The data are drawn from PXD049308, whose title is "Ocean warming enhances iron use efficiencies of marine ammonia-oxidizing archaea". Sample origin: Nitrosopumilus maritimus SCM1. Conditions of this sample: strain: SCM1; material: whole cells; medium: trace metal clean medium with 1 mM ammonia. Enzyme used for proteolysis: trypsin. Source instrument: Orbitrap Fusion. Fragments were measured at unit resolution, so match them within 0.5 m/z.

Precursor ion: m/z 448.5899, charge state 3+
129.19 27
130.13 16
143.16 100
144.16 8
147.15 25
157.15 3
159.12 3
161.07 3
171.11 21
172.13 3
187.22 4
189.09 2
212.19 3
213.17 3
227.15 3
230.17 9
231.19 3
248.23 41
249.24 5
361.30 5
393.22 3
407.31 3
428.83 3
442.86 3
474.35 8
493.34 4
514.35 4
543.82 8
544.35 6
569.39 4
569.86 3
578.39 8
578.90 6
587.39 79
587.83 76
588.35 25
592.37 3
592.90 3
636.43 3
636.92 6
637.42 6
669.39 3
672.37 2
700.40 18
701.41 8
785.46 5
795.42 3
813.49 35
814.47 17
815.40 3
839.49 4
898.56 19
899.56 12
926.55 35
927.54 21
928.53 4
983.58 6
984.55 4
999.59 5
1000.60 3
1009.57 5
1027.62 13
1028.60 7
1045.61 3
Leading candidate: AVSTERPELITK
Conf.: 99%
Modifications: none | Elemental formula: C58H102N16O20 | Theoretical neutral mass: 1342.7456 Da | Intensity explained: 48% | Cleavages seen: 10 of 11 | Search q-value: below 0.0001 | From protein: Triosephosphate isomerase (tpiA, A9A2D5) | Protein's organism: Nitrosopumilus maritimus
Assignments: 147.15 y1, 248.23 y2, 361.30 y3, 474.35 y4, 700.40 y6, 428.83 y7^2, 493.34 y8^2, 543.82 y9^2, 587.39 y10^2, 636.92 y11^2, 171.11 b2, 983.58 b9, 129.19 y1-H2O, 839.49 y7-NH3, 143.16 a2, 230.17 a3 or y2-H2O, 701.41 y6 iso1, 984.55 b9 iso1